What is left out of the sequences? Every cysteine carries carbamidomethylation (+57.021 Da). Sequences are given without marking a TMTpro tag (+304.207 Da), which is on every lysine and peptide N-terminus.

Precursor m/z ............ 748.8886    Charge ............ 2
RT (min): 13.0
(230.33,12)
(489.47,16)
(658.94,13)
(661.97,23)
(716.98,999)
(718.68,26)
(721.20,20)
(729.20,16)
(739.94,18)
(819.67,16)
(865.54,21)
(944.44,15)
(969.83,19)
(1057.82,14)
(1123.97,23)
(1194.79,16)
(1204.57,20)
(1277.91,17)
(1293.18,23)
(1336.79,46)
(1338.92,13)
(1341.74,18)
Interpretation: ALTQM[+15.9949]EEAQR [0.90]
Modified residues: oxidation on M5 | Molecular formula: C55[13C]7H106N16[15N]2O22S | Calculated mass: 1495.7625 Da | Error: +0.1 ppm | Matched intensity: 7% | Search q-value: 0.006 | Protein match: Outer kinetochore KNL1 complex subunit ZWINT (ZWINT, O95229) | Protein positions: 117-126 | Neutral mass: 1495.763 Da | Order not shown by the fragments: A1-L2, T3-Q4, Q9-R10
Assigned peaks:
  489.47 b2
  718.68 b4
  865.54 b5
  1123.97 b7
  1194.79 b8

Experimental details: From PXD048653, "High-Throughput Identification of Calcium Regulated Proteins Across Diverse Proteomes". In terms of species, the sample is from Homo sapiens. Protease used: trypsin. Fragmentation by CID; spectra measured on Orbitrap Eclipse. Fragments were measured at unit resolution, so match them within 0.5 m/z.